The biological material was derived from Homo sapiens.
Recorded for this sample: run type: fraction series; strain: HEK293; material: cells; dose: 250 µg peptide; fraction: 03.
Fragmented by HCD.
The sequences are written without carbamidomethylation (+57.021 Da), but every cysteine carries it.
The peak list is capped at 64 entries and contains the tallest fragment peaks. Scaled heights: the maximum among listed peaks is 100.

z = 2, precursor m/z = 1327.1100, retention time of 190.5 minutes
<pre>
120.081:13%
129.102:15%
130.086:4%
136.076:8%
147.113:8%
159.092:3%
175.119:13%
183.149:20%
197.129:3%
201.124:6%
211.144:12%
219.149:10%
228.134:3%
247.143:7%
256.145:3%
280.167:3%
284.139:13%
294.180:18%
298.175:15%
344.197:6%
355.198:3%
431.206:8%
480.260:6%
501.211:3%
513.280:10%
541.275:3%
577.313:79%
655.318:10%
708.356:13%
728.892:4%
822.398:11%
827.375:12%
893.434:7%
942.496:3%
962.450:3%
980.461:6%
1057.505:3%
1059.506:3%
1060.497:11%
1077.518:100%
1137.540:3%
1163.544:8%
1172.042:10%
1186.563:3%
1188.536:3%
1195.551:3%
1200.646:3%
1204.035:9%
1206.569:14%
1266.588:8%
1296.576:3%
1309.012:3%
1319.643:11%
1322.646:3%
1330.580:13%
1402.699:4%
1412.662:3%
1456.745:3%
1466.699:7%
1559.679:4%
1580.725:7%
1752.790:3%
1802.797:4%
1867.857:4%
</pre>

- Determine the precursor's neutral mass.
  2652.205 Da, calculated as (m/z − 1.00728) × 2.

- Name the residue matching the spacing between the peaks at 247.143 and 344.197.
  The residue mass of proline (P) is 97.053, which matches the gap of 97.054.

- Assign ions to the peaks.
  y1+ +K = 147.113 | y2+ +F = 294.180 | y3+ +W = 480.260 | y4+ +P = 577.313 | y5+ +M = 708.356 | y6+ +N = 822.398 | y7+ +A = 893.434 | y8+ +S = 980.461 | y9+ +P = 1077.518 | y10+ +E = 1206.569 | y11+ +L = 1319.643 | y13+ +NM[+15.9949] = 1580.725 | y15+ +GD = 1752.790 | y21++ = 1204.035 | b2+ +FV = 247.143 | b3+ +P = 344.197 | y1-H2O+ = 129.102 | y1-NH3+ = 130.086 | y8-H2O+ = 962.450 | y9-H2O+ = 1059.506 | y9-NH3+ = 1060.497 | y21-CH4SO++ = 1172.042 | b14-NH3+ = 1559.679 | a2+ = 219.149 | int PI-CO = 183.149 | int VP = 197.129 | int IS = 201.124 | int PI = 211.144 | int PW-CO = 256.145 | int PIS-H2O = 280.167 | int PW = 284.139 | int PIS = 298.175 | int PISG = 355.198 | int PWF = 431.206 | int PSANM = 501.211 | int PISGW = 541.275 | int PISGWN = 655.318 | imm F = 120.081 | imm W = 159.092

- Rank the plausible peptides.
  FVPISGWNGDNM[+15.9949]LEPSANMPWFK [0.99]